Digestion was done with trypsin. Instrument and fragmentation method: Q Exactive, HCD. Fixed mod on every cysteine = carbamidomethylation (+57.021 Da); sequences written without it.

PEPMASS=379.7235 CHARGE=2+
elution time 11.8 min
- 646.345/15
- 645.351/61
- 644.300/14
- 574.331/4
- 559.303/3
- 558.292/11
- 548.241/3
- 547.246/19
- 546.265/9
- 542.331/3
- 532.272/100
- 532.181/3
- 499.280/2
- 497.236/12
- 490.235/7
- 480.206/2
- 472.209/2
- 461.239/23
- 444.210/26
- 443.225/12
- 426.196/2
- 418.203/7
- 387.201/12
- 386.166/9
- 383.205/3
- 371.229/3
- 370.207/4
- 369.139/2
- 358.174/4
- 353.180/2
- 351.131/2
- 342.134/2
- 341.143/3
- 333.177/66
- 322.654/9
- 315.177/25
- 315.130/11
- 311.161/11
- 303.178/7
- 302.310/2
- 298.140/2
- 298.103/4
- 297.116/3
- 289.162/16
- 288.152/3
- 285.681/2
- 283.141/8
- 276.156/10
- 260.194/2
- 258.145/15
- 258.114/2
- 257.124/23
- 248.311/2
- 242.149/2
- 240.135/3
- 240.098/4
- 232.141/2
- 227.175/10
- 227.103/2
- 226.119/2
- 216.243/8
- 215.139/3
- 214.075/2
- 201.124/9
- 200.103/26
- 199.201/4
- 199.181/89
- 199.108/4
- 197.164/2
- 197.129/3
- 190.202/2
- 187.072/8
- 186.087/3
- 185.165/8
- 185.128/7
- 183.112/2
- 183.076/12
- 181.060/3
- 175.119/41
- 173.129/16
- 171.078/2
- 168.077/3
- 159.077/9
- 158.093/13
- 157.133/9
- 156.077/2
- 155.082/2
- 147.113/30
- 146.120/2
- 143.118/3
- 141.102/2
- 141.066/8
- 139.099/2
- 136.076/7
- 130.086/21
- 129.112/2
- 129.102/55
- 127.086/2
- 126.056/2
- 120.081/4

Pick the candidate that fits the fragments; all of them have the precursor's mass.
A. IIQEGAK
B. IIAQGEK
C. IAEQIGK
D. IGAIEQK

IIAQGEK, candidate B. Matched ions (b and y): 4 for A, 7 for B, 4 for C and 3 for D.

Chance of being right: 99%
Labelled peaks: y(5)+ at 532.272, a(2)+ at 199.181, y(3)+ at 333.177, y(6)+ at 645.351, y(1)-H2O+ at 129.102, y(1)+ at 147.113, int AQ at 200.103, y(4)-NH3+ at 444.210, y(4)+ at 461.239, int AQG at 257.124, y(1)-NH3+ at 130.086, y(2)-H2O+ at 258.145, int QG-CO at 158.093, y(4)-H2O+ at 443.225, int QGE at 315.130, y(2)+ at 276.156, b(2)+ at 227.175, int AQGE at 386.166, int GE-CO at 159.077, int IA-CO at 157.133, int GE at 187.072, int IA at 185.128, int IAQG at 370.207, int QGE-H2O at 297.116, int QG at 186.087